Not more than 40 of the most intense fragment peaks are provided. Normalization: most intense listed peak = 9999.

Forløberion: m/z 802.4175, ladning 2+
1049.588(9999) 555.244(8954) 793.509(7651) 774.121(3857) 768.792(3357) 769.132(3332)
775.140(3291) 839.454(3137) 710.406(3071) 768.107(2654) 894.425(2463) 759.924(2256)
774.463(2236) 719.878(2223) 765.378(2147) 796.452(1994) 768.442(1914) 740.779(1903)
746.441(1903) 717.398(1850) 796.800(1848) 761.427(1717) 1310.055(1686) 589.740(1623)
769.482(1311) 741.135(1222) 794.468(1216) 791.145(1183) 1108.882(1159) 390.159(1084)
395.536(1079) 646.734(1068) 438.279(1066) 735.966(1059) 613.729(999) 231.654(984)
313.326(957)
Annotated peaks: b9 1049.588, y4 555.244, b7 839.454, b6 710.406, y7 894.425, b12^2 719.878, y6 765.378
First choice: KEPELLEPIPYEF, highly likely
PTMs: none | Precursor error: +1.4 ppm | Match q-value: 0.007 | Protein's organism: Homo sapiens | Neutral mass: 1602.820 Da | Residues whose order the peaks leave open: K1-L6, P8-I9, P10-E12

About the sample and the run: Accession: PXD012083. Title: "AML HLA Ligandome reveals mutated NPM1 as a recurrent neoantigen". organism=Homo sapiens. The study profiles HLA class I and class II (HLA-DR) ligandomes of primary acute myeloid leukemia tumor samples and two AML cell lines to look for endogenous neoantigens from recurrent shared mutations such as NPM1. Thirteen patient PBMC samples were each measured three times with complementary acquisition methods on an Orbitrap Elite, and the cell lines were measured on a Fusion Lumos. Sample details: material: peripheral blood mononuclear cells; clinical group: acute myeloid leukemia; extract: HLA-bound peptides (immunoprecipitation). These are peptides measured without any protease digest. Precursor fragmentation: CID.